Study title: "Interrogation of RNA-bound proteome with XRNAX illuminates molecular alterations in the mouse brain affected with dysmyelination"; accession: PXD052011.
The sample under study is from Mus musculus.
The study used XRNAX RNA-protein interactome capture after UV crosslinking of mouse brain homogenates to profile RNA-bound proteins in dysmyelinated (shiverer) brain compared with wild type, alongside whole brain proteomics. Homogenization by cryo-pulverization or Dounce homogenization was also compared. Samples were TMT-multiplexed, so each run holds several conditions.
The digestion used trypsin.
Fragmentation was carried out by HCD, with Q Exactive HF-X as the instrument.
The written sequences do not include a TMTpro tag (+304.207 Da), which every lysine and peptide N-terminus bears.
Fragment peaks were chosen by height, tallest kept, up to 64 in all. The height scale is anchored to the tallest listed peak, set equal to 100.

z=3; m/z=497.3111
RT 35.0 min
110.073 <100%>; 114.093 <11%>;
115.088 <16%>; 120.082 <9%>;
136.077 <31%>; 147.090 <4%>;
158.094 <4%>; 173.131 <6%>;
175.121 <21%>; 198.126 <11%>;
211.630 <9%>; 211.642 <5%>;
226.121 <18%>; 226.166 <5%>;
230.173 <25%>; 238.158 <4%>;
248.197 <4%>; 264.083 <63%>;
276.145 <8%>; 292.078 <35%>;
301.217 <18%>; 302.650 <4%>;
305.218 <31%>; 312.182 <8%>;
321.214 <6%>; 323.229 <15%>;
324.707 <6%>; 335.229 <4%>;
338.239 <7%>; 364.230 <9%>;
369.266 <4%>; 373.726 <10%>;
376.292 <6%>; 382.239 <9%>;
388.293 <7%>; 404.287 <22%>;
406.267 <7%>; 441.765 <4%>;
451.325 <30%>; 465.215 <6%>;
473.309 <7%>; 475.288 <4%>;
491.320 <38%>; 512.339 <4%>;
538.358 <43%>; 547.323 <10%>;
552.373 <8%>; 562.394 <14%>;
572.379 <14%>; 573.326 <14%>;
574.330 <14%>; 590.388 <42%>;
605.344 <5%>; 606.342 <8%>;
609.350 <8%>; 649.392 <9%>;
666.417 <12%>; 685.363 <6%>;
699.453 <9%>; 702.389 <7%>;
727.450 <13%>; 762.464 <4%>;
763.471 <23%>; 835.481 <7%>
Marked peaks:
110.073,Imm-H
198.126,internal PQ-28
226.121,internal PQ
226.166,y1(2+)
305.218,cleaved tag
324.707,y3-18(2+)
364.230,b4(2+)
373.726,y4-17(2+)
376.292,a1
382.239,y4(2+)
404.287,b1
441.765,y5-18(2+)
451.325,y1
473.309,b2-18
491.320,b2
538.358,y2
562.394,a3
572.379,b3-18
590.388,b3
649.392,y3-17
666.417,y3
699.453,a4
727.450,b4
763.471,y4
Candidates, best first: {"VSVHPQSK": "99%"}
Calculated mass: 1488.8910 Da
Share of listed intensity explained: 53%
Bonds covered: 7 of 7
Source protein: Microfibrillar-associated protein 3-like (Mfap3l, Q9D3X9)
Order taken from the database: none